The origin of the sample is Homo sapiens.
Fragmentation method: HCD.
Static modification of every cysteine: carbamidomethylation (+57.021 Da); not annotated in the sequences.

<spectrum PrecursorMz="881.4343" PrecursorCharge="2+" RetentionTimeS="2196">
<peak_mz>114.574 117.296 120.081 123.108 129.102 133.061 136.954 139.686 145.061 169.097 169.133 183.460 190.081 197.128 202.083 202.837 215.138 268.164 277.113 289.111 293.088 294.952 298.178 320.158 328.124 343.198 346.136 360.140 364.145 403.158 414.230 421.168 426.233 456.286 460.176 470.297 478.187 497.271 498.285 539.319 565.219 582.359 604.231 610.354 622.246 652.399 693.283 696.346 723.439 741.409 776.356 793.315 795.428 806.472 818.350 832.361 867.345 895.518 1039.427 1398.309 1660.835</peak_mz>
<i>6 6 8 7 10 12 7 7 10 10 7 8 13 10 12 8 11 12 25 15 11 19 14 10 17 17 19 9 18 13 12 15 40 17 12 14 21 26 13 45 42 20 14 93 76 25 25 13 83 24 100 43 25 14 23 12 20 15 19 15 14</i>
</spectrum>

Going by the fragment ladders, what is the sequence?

A neutral mass of 1760.854 Da follows from the precursor at m/z 881.4343 with charge 2+.

y ladder, starting at 19.018 for water plus a proton, read from the C-terminus:
y ion 133.061: +114.043 = perhaps N, or G + G
y ion 190.081: +57.020 = G
y ion 277.113: +87.032 = S
y ion 364.145: +87.032 = S
y ion 421.168: +57.023 = G
y ion 478.187: +57.019 = G
y ion 565.219: +87.032 = S
y ion 622.246: +57.027 = G
y ion 693.283: +71.037 = A
y ion 867.345: +174.062 = perhaps S + S
y ion 1039.427: +172.082 = possibly A + T
Gap from the last y ion to MH+: 722.43 = a gap, not read here

b ladder as read from the N-terminus, with a proton (1.007) as the base:
b2 169.097: +168.090 = possibly A + P
b3 268.164: +99.067 = V
b5 426.233: +158.069 = possibly A + S, or G + T
b6 497.271: +71.038 = A
b7 610.354: +113.083 = L/I
b8 723.439: +113.085 = L/I
b10 895.518: +172.079 = possibly A + T

Sequence with mass gaps: <168.090>V<158.069>ALL<172.079><174.062>AGSGGSSG<114.043>. Mass does not tell L from I, so L stands for either.

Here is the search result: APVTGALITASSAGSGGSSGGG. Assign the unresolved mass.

168.090: AP, 168.090 by calculation
158.069: TG, 158.069 by calculation
172.079: TA, 172.085 by calculation
174.062: SS, 174.064 by calculation
114.043: GG, 114.043 by calculation
The whole peptide comes to 1760.854 Da, against 1760.854 measured.

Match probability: 99%
Peaks accounted for: 133.061: y2, 145.061: int. GS, 169.097: b2, 169.133: int. PV-CO, 190.081: y3, 197.128: int. PV, 202.083: int. GSG, 215.138: int. IT, 268.164: b3, 277.113: y4, 289.111: int. SGGS, 298.178: int. PVT, 343.198: int. TGAL, 346.136: y5-H2O, 364.145: y5, 403.158: y6-H2O, 421.168: y6, 426.233: b5, 460.176: y7-H2O, 478.187: y7, 497.271: b6, 539.319: int. PVTGAL, 565.219: y8, 582.359: a7, 604.231: y9-H2O, 610.354: b7, 622.246: y9, 693.283: y10, 723.439: b8, 806.472: b9-H2O, 867.345: y12, 895.518: b10, 1039.427: y14